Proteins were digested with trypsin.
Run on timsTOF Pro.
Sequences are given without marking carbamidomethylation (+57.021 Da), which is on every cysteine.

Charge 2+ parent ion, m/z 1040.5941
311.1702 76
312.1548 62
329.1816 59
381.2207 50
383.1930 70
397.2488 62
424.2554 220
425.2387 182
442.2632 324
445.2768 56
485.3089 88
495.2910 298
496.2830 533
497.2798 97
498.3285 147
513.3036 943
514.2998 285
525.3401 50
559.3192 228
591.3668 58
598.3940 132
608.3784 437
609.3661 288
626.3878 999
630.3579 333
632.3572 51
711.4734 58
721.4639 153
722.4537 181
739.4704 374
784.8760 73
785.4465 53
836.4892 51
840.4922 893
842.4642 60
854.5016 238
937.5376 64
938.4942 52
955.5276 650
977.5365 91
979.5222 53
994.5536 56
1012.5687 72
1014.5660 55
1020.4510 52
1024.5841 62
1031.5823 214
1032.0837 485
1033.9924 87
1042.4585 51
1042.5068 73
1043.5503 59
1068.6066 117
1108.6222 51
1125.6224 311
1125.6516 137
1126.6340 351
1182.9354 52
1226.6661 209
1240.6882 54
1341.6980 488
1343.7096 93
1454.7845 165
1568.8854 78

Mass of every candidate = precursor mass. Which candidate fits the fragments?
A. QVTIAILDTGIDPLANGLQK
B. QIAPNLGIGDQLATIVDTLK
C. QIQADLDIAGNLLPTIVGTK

Option A, QVTIAILDTGIDPLANGLQK.

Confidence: firm
Assignments: 311.1702 (b3-H2O+), 312.1548 (b3-NH3+), 329.1816 (b3+), 383.1930 (internal GIDP), 424.2554 (b4-H2O+), 425.2387 (b4-NH3+), 442.2632 (b4+), 445.2768 (y4+), 485.3089 (a5+), 495.2910 (b5-H2O+), 513.3036 (b5+), 559.3192 (y5+), 598.3940 (a6+), 608.3784 (b6-H2O+), 609.3661 (b6-NH3+), 626.3878 (b6+), 630.3579 (y6+), 711.4734 (a7+), 721.4639 (b7-H2O+), 739.4704 (b7+), 836.4892 (b8-H2O+), 840.4922 (y8+), 854.5016 (b8+), 937.5376 (b9-H2O+), 938.4942 (y9-NH3+), 994.5536 (b10-H2O+), 1012.5687 (b10+), 1031.5823 (parent-H2O++), 1032.0837 (parent-NH3++), 1068.6066 (y10+), 1108.6222 (b11-NH3+), 1125.6224 (y11+), 1125.6516 (b11+), 1126.6340 (y11+ iso1), 1226.6661 (y12+), 1240.6882 (b12+), 1341.6980 (y13+), 1454.7845 (y14+)